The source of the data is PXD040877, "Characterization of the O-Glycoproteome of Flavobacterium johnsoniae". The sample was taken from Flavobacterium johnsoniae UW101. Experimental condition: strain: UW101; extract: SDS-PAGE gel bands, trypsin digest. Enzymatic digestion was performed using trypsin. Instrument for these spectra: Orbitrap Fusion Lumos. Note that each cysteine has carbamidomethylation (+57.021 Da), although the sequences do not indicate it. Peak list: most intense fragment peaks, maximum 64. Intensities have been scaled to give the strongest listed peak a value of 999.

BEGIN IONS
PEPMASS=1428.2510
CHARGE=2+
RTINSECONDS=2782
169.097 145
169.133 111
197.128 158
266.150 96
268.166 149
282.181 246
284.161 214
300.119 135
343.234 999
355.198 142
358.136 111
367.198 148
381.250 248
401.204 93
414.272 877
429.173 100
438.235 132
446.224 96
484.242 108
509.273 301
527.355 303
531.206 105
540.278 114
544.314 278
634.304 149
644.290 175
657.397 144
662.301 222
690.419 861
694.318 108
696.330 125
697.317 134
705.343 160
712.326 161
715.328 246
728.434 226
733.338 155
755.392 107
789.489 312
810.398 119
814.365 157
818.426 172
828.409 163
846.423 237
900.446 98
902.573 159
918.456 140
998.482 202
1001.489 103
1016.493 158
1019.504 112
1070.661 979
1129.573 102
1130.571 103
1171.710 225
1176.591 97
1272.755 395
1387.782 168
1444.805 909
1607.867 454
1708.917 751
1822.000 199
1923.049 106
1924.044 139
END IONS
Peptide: LAN[+0.9840]TTSSGISTITYGDTTPALVYIAPVK (confidence 95%)
Modifications: deamidation on N3; Calculated mass: 2854.4852 Da; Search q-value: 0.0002; Species: Flavobacterium johnsoniae; Measured neutral mass: 2854.487 Da
Annotation:
169.097 → internal PA
169.133 → internal PV-CO
197.128 → internal PV
268.166 → internal APV
282.181 → internal PAL
343.234 → y3
381.250 → internal PALV
401.204 → b4
414.272 → y4
484.242 → b5-H2O
527.355 → y5
544.314 → internal PALVY
657.397 → internal PALVYI
690.419 → y6
705.343 → a8
715.328 → b8-H2O
733.338 → b8
789.489 → y7
818.426 → a9
828.409 → b9-H2O
846.423 → b9
902.573 → y8
1016.493 → b11-H2O
1070.661 → y10
1129.573 → b12-H2O
1130.571 → b12-H2O isotope
1171.710 → y11
1272.755 → y12
1387.782 → y13
1444.805 → y14
1607.867 → y15
1708.917 → y16
1822.000 → y17
1923.049 → y18
1924.044 → y18 isotope